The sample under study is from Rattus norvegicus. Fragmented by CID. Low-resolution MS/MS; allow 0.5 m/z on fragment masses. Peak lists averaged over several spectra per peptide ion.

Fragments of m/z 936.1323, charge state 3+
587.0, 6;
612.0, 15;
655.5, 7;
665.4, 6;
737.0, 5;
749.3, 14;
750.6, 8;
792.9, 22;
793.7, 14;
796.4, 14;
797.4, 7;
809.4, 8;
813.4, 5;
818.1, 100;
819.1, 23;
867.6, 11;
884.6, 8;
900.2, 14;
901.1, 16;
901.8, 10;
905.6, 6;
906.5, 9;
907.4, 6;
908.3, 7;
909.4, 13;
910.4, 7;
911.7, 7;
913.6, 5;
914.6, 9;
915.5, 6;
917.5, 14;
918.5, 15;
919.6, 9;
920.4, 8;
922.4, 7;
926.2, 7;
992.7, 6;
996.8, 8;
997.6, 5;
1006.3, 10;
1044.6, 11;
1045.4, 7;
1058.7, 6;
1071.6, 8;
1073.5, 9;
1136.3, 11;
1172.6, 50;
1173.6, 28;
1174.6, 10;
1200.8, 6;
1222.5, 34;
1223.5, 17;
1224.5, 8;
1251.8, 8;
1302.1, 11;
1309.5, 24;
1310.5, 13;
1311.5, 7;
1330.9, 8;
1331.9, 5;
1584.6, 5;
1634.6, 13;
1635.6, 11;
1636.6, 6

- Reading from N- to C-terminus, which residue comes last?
  The residue is lysine (K).

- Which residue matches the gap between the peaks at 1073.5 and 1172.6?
  Delta = 99.1; match: valine (V) (residue mass 99.1).

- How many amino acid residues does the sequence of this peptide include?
  Number of residues: 25.

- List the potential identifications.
  KLGPC(cam)LQLYVPEVSPESIMEC(cam)ATGK
ID confidence: secure

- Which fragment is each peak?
  587.0 b10++
612.0 y11++
655.5 y12++
665.4 y6
749.3 b13++
792.9 b14++
796.4 y7
797.4 b7
818.1 y15++
867.6 y16++
909.4 y8
1006.3 b18++
1071.6 b19++
1073.5 b9
1136.3 b20++
1172.6 b10
1173.6 b10 M+1
1222.5 y11
1223.5 y11 M+1
1302.1 b23++
1309.5 y12
1310.5 y12 M+1
1330.9 b24++ or y24-H2O++
1634.6 y15
1635.6 y15 M+1

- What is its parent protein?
  Gamma-interferon-inducible lysosomal thiol reductase (Ifi30, Q499T2), residues 155 to 179.

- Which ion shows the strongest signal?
  Identity of m/z 818.1: y15++ - the last 15 residues (PEVSPESIMECATGK), charge 2+.